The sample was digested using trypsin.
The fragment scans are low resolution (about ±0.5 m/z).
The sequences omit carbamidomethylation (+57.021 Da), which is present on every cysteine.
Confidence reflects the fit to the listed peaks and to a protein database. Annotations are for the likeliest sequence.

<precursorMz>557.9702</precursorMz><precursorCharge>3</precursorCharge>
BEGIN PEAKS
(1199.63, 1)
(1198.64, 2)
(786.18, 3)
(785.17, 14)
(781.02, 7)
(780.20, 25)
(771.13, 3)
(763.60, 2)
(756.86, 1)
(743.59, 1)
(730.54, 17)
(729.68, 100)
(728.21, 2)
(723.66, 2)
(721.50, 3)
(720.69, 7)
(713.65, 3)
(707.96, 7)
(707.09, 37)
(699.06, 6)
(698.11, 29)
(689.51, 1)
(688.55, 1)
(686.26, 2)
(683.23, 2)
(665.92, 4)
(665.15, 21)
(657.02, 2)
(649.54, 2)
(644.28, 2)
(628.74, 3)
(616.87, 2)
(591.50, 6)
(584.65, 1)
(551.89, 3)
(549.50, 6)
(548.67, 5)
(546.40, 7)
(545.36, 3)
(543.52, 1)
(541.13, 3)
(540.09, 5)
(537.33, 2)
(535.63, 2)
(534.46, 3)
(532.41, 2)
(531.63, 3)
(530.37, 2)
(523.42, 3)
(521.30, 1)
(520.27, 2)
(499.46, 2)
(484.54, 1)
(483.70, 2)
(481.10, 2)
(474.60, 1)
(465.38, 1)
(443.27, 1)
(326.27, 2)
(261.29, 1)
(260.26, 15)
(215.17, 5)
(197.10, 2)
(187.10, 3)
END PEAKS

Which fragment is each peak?
260.26,y2+
483.70,y8++
534.46,y9++
591.50,y10++
665.15,y11++
729.68,y12++
780.20,y13++
215.17,b2+
707.09,b12++
326.27,b3-H2O+
698.11,b12-H2O++
187.10,a2+

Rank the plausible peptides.
- LTEFNTLLHVEDIK [0.99]

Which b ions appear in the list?
b2 and b12.